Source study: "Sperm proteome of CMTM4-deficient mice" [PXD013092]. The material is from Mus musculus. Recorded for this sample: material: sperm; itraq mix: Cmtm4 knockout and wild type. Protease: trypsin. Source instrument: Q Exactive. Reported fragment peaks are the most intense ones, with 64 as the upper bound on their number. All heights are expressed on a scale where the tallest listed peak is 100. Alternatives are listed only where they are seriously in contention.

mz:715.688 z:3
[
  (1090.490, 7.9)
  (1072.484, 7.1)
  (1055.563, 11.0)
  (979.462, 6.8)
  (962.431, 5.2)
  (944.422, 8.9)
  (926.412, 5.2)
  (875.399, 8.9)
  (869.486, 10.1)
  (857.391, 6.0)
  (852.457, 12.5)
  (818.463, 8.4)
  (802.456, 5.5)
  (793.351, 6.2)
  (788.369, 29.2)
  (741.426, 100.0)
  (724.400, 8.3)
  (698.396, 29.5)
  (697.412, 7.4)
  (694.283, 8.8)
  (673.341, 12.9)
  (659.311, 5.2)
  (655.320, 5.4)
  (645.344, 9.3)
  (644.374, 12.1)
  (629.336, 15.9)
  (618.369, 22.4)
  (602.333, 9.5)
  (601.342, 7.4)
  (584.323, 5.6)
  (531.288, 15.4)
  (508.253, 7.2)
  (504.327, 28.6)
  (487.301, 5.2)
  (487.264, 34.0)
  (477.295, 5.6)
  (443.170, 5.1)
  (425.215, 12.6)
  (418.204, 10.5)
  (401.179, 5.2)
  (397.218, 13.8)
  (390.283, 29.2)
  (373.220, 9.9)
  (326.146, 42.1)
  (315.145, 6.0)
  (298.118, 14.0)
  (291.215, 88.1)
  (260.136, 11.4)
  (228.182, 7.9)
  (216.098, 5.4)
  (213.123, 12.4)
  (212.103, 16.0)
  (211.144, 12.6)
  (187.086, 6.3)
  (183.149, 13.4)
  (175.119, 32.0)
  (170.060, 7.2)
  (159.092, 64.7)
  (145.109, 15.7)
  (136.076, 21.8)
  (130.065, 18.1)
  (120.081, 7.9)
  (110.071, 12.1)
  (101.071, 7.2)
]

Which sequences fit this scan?
* [iTRAQ4plex]-DINWDSSQWQPLIQDR: 0.99

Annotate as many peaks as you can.
101.071 immonium Q, 145.109 whole tag, 159.092 immonium W, 175.119 y1, 183.149 internal-PL-CO, 211.144 internal-PL, 216.098 internal-SQ, 260.136 b1, 315.145 internal-QW, 373.220 b2, 401.179 y3-NH3, 418.204 y3, 487.264 b3, 531.288 y4, 644.374 y5, 645.344 a4, 673.341 b4, 724.400 y6-NH3, 741.426 y6, 788.369 b5, 852.457 y7-NH3, 857.391 b6-H2O, 869.486 y7, 875.399 b6, 944.422 b7-H2O, 962.431 b7, 1055.563 y8, 1072.484 b8-H2O, 1090.490 b8

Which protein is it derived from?
Regulator of nonsense transcripts 1 (Upf1, Q9EPU0), residues 216 to 231.

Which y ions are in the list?
y1, y3, y4, y5, y6, y7 and y8.

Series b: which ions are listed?
b1, b2, b3, b4, b5, b6, b7 and b8.

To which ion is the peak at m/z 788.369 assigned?
The signal at m/z 788.369 is annotated b5: the first 5 residues (DINWD), charge 1+.